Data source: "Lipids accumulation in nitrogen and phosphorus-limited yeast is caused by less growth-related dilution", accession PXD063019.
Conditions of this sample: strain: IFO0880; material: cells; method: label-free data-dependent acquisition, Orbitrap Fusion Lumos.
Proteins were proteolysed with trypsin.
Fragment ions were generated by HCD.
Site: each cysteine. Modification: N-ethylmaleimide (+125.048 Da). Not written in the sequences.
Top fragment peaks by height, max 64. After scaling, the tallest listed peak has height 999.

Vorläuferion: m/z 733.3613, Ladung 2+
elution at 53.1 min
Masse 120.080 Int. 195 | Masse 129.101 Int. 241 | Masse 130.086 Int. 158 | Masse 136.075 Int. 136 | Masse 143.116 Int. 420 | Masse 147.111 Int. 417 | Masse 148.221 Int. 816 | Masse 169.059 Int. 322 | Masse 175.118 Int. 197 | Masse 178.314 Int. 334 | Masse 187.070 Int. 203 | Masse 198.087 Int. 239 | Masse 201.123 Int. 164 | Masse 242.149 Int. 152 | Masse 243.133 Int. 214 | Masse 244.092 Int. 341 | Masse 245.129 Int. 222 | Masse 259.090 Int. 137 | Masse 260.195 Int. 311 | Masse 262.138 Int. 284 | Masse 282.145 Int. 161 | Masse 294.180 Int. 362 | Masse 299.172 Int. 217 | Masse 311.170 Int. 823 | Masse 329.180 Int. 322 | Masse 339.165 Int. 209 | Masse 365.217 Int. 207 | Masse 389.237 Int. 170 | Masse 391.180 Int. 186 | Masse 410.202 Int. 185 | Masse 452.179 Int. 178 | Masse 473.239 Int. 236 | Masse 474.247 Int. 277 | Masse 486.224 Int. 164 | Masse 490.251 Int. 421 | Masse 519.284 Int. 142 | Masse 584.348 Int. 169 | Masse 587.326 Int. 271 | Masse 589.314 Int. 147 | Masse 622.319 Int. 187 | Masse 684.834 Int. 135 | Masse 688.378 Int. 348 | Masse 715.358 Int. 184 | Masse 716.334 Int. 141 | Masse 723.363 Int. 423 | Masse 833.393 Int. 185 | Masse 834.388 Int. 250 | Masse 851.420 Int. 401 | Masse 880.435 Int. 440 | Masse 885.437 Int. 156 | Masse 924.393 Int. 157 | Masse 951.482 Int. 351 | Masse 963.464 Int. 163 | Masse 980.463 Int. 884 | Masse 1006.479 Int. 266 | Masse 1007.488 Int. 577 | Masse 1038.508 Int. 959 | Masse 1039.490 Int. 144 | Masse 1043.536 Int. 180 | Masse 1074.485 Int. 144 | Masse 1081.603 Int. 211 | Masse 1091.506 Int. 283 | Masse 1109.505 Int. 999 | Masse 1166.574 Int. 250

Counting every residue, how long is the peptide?
Number of residues: 13.

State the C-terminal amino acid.
K (lysine).

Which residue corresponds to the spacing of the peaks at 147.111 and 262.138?
The gap is 115.027, which matches aspartate (D), residue mass 115.027.

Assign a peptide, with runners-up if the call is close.
EGLQSAYQVVEDK (prob. 99%)

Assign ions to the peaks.
129.101 = y1-18, 130.086 = y1-17, 136.075 = imm Y, 147.111 = y1, 169.059 = b2-18, 187.070 = b2, 262.138 = y2, 282.145 = b3-18, 299.172 = GLQ internal, 311.170 = LQS-18 internal, 329.180 = LQS internal, 391.180 = y3, 410.202 = b4-18, 490.251 = y4, 589.314 = y5, 880.435 = y7, 951.482 = y8, 1038.508 = y9, 1166.574 = y10